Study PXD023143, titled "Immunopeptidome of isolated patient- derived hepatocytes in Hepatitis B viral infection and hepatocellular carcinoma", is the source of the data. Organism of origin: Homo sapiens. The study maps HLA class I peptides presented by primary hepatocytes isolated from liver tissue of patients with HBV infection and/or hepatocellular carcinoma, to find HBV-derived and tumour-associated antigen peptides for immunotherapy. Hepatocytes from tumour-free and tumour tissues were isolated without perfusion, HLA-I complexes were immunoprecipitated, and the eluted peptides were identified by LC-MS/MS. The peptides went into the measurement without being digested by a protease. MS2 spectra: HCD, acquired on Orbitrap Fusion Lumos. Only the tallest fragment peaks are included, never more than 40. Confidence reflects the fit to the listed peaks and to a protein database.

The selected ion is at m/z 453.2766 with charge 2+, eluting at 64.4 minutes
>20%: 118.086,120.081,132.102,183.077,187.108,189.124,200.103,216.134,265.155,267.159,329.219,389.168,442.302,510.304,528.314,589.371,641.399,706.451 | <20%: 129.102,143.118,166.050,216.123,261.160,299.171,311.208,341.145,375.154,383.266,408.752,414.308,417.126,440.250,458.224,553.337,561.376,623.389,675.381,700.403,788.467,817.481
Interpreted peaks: 118.086: y1 | 265.155: y2 | 706.451: y6 | 200.103: b2 | 528.314: b5 | 641.399: b6 | 788.467: b7 | 817.481: y7-NH3 | 408.752: y7-H2O^2+ | 183.077: b2-NH3 | 510.304: b5-H2O | 623.389: b6-H2O | 216.134: internal-SK | 261.160: internal-LF | 311.208: internal-SKI-H2O | 329.219: internal-SKI | 442.302: internal-SKIL | 120.081: immonium F
Peptide call: AQSKILFV
Probability: 0.99
Close rivals: none found
Mods: none
Theoretical neutral mass: 904.5382 Da
Taxon: Homo sapiens